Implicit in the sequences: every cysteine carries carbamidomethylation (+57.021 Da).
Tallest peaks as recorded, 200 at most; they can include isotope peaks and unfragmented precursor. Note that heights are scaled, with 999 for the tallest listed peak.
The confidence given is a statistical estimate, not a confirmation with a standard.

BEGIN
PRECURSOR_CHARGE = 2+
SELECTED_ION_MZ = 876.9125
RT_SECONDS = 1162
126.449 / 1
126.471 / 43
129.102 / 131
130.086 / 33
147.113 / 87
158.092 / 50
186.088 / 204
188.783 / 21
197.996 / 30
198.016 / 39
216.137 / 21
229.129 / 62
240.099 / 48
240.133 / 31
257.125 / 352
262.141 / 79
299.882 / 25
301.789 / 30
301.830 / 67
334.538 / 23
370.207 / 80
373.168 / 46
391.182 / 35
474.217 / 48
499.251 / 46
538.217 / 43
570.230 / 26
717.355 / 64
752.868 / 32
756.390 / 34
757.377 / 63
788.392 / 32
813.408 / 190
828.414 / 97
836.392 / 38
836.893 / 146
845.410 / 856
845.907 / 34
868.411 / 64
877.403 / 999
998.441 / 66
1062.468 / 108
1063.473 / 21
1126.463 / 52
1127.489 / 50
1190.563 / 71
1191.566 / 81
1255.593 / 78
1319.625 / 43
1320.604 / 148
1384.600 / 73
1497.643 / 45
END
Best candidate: NAALEKEQAM(+15.99)IM(+15.99)EDK - 99%
Modifications: oxidation on M10 and oxidation on M12 | Share of listed intensity explained: 27% | Bond coverage: 9 of 14 | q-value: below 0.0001 | Measured neutral mass: 1751.810 Da
Peak annotations: 257.125 b3; 186.088 b2; 129.102 y1-H2O; 147.113 y1; 370.207 b4; 262.141 y2; 229.129 a3; 158.092 a2; 240.099 b3-NH3; 474.217 y4-CH4SO; 373.168 y3-H2O; 499.251 b5; 538.217 y4; 391.182 y3; 756.390 b7; 130.086 y1-NH3

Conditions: The sample was taken from Sordaria macrospora. Digestion of the proteins employed trypsin.